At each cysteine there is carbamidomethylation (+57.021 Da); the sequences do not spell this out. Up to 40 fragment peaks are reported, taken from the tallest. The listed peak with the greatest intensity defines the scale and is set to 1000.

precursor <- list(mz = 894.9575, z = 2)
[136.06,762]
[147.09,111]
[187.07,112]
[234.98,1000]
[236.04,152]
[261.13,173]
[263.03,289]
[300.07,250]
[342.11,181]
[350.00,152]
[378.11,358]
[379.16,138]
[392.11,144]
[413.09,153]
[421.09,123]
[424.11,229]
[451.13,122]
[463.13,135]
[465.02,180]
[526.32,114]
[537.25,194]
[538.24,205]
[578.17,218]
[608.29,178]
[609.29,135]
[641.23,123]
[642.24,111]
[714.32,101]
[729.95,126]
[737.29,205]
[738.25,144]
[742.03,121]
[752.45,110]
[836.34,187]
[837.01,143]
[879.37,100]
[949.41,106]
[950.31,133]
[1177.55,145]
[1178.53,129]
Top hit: YVDAYDLLVEALYNK
P(correct): 99%
Molecular formula: C84H125N17O26; Intensity explained: 46%; Backbone bonds with an ion: 11 of 14; Residues whose order the peaks leave open: Y1-V2, A4-Y5, D6-L7
Ions assigned: 147.09 -> y1; 234.98 -> a2; 261.13 -> y2; 263.03 -> b2; 350.00 -> a3; 378.11 -> b3; 421.09 -> a4; 424.11 -> y3; 537.25 -> y4; 608.29 -> y5; 737.29 -> y6; 836.34 -> y7; 949.41 -> y8; 1177.55 -> y10; 1178.53 -> y10 M+1

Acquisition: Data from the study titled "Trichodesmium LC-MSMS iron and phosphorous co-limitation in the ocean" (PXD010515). Source species: Trichodesmium erythraeum IMS101. The sample: strain: IMS101. Enzyme: trypsin. Mass spectrometer used: Orbitrap Fusion. Fragment tolerance: 0.5 m/z.